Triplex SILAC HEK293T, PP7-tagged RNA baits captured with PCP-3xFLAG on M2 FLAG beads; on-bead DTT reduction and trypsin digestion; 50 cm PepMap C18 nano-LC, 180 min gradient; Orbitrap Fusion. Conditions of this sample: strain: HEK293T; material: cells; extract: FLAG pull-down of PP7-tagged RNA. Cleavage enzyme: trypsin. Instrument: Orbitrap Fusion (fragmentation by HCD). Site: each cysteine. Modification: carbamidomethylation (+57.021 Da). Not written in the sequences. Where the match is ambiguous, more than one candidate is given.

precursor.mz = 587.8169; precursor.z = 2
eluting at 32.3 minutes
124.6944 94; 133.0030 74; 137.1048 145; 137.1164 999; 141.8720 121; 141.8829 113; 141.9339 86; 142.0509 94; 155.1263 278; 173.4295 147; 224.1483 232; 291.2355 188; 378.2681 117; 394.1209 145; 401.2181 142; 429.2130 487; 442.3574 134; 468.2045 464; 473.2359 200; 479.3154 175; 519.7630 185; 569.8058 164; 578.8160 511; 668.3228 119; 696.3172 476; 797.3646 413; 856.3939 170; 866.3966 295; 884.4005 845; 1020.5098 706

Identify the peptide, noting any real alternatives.
R(+10)GEDVETSK(+8)K(+8)
Reliability: firm

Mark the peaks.
137.1164 -> y1-H2O | 155.1263 -> y1 | 224.1483 -> int SK(+8) | 291.2355 -> y2 | 378.2681 -> y3 | 468.2045 -> b4 | 479.3154 -> y4 | 578.8160 -> prec-H2O²⁺ | 668.3228 -> a6 | 696.3172 -> b6 | 797.3646 -> b7 | 866.3966 -> b8-H2O | 884.4005 -> b8 | 1020.5098 -> b9